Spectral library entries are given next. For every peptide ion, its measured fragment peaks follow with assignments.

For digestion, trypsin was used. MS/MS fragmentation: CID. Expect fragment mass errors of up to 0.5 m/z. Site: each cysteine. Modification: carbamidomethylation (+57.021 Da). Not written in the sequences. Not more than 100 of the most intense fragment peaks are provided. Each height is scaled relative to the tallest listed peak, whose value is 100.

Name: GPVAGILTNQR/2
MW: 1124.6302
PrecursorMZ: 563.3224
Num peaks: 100
211.03 6
219.14 7
244.06 3
247.10 7
261.91 3
279.04 7
280.21 6
293.99 5
303.11 5 y2
337.91 3
351.00 4
351.96 5
353.05 8
355.10 4
369.26 4
370.19 4
383.15 3
398.14 8
417.13 10 y3
421.01 6
423.19 4
433.53 5
446.98 5
454.43 3
455.80 4
456.88 4
459.18 6
462.69 4
464.96 4
465.87 4
467.02 3
474.17 7
476.01 5
477.03 4
478.62 5
480.82 14
481.94 5
489.42 7
494.43 5
495.26 11 b6
496.47 3
504.68 4
507.05 5
511.35 5
513.06 3
514.22 4
518.22 23 y4
519.20 4 y4 isotope
519.94 3
521.16 11
525.05 5
526.93 6
527.93 4
530.38 4
531.56 6
535.16 3
535.92 7
537.62 8
541.30 5
542.55 5
545.03 16
545.89 18
546.90 8
548.11 7
549.00 9
551.32 7
553.91 100 precursor-H2O++
554.81 34
580.16 3
587.18 5
608.25 11 b7
629.20 6
631.27 24 y5
632.38 4 y5 isotope
634.32 6
637.81 5
648.39 5
667.73 5
688.48 5
691.51 4
704.35 3
709.37 6 b8
726.50 5
737.27 5
740.22 4
744.40 14 y6
745.61 5
756.24 11
780.41 4
801.44 19 y7
802.40 9 y7 isotope
839.38 8
857.42 6
872.47 18 y8
873.46 4 y8 isotope
878.42 21
879.47 11
883.45 3
956.66 4
978.48 3
How sure: 99%

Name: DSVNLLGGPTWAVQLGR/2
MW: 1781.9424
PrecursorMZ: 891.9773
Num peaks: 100
414.14 12
613.89 23
625.27 23 b6-NH3 or y6-H2O
643.26 17 y6
644.26 14
665.48 12
672.17 12
683.20 14
684.42 22
699.26 33 b7
700.73 13
707.36 15
716.30 15
721.16 21
739.15 18
745.34 12
756.43 17 b8
757.30 15
760.02 24
768.80 14
774.17 25
777.20 13
788.55 18
790.21 25
791.72 13
793.24 29
805.48 12
808.02 19
809.97 48
810.80 12
818.87 18
820.23 19
822.52 15
831.18 28
834.02 34
835.33 17 b9-H2O
837.57 12
838.63 28
839.38 13
842.37 41
843.53 19
846.59 15
847.55 21
852.07 21
853.76 46
855.45 15
856.33 13
857.49 21
858.63 20
859.56 47
860.28 14
862.14 26
863.87 23
864.52 13
865.40 36
866.13 25
867.22 19
869.69 28
872.20 32
873.32 29
874.23 39
874.99 100
875.86 51
877.06 30
878.22 13
879.51 23
880.71 38
882.74 53 precursor-H2O++
883.42 23
913.10 14
933.42 12
943.30 12
947.25 26
951.49 22
966.11 14
992.51 17
994.59 12
1007.22 12
1027.69 56 y9
1028.79 13 y9 isotope
1031.78 36
1040.28 13
1043.49 30
1061.21 14
1065.48 12
1067.49 31
1076.72 12
1084.51 46 y10
1085.62 37 y10 isotope
1098.47 13
1103.41 15
1111.72 14
1141.56 96 y11
1142.62 50 y11 isotope
1145.06 17
1158.25 16
1220.96 18
1240.74 12
1254.82 27 y12
1310.48 13 b13
How sure: 99%

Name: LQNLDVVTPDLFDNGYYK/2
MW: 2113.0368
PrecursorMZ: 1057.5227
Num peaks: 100
369.97 13
530.30 10 y4
658.29 12
666.30 21 b6-NH3
690.44 12
759.19 19 y6
765.37 16 b7-NH3
766.21 10 b7-NH3 isotope
782.38 16 b7
783.55 13
784.31 14
785.41 12
807.58 20
836.48 20
843.41 20
844.50 11
860.31 10
865.39 16 b8-H2O
876.22 12
883.55 38 b8
894.77 10
897.39 13
911.30 17
922.64 15
928.95 10
937.77 22
941.27 16
942.77 54
944.11 14
947.52 11
950.19 16
952.83 29
956.22 11
958.13 20
958.91 28
962.08 12
964.84 19
967.74 17
969.39 14
973.13 11
975.78 48
976.57 17
989.56 20
999.12 23
999.95 20
1000.93 29 y17++
1003.60 19
1008.32 41
1012.10 23
1013.35 13
1014.76 20
1016.26 52
1016.99 51
1018.95 24
1021.67 13
1022.66 48
1024.16 18
1025.19 12
1026.87 37
1029.77 19
1030.66 18
1032.63 12
1033.60 19
1039.14 40
1040.04 75
1040.91 14
1042.89 18
1049.56 10
1079.63 29
1080.53 11
1143.87 12
1154.93 19
1185.60 16
1204.84 11
1208.64 22 b11
1231.51 81 y10
1232.69 52 y10 isotope
1233.88 45
1254.91 18
1288.29 15
1318.12 10
1323.14 12
1327.42 14
1332.56 100 y11
1333.58 37 y11 isotope
1334.44 16
1337.14 11
1340.31 20
1362.59 20
1389.49 11
1401.07 22
1431.53 61 y12
1456.88 19
1468.54 12
1470.75 12 b13
1530.58 17 y13
1572.88 14
1575.73 12
1646.67 11
1968.85 11
How sure: 98%

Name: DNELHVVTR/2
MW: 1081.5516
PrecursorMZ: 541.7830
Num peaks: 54
210.01 2
262.03 2
276.15 1
359.15 1
375.20 1
432.99 20
433.73 1
434.59 1
439.11 2
441.02 1
442.88 1
443.80 1
447.81 5
448.98 4
450.00 2
454.14 1
462.12 1
466.67 1
469.22 1
470.31 1
474.24 2 y4
476.65 1
479.73 1
484.35 4 y8++
490.27 2
498.21 1
501.17 2
503.98 1
505.02 1
505.98 2
507.03 2
509.73 2
519.75 1
522.06 3
523.15 8
524.01 14
524.97 100
525.92 1
526.55 1
531.47 2
532.43 17 precursor-H2O++
533.23 11
593.20 1
606.23 1
609.24 2 b5
611.36 5 y5
627.59 1
692.72 1
706.39 1
708.33 2 b6
724.37 2
727.52 1
747.30 2
894.34 1
How sure: 99%

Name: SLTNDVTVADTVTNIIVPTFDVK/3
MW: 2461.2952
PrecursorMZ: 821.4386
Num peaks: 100
531.27 11 b5
577.18 13
612.26 12 b6-H2O
624.02 19 y11++
628.58 9
630.28 10 b6
642.44 13
645.36 9
646.95 15
656.07 13
659.35 10 b13++
687.24 11
699.26 13
702.21 12
705.31 15
706.35 84 y6
707.39 61
715.50 33
723.03 31
724.10 14
725.09 10
728.72 9
730.21 16
731.10 9
732.79 12
735.64 14
737.82 10
739.19 21
740.03 15
747.77 12
754.16 9
758.72 9
760.04 12
762.47 10
763.68 27
764.35 27
766.64 16
767.42 19
768.28 16
769.48 15
772.83 93 b15++
773.94 12
779.68 17
780.60 28
781.37 9
782.86 15
783.95 16
785.11 44
786.22 29
787.41 36 y7-H2O
788.01 15
792.51 14
795.39 21
801.21 15
802.15 25
803.09 89
804.06 92
805.38 100 y7
806.40 29 y7 isotope
807.08 11
808.31 24
809.72 62
810.32 8
810.93 12
812.04 24
812.93 9
829.45 13 b16++
830.47 28 b8
864.44 16
879.01 47 b17++
883.48 10 b9-H2O
892.37 18
907.49 12
908.66 8
909.40 11
910.36 10
917.45 9
918.57 75 y8
919.38 23 y8 isotope
925.25 8
927.50 16 b18++
928.40 20
935.69 19
963.16 10
970.15 12
971.01 8
974.41 11
1010.48 11
1028.54 9
1030.24 15
1031.47 14
1095.51 9
1096.22 8
1099.16 9
1101.85 14
1107.41 19
1197.47 9
1198.46 9
1432.55 9
1739.84 8
How sure: 99%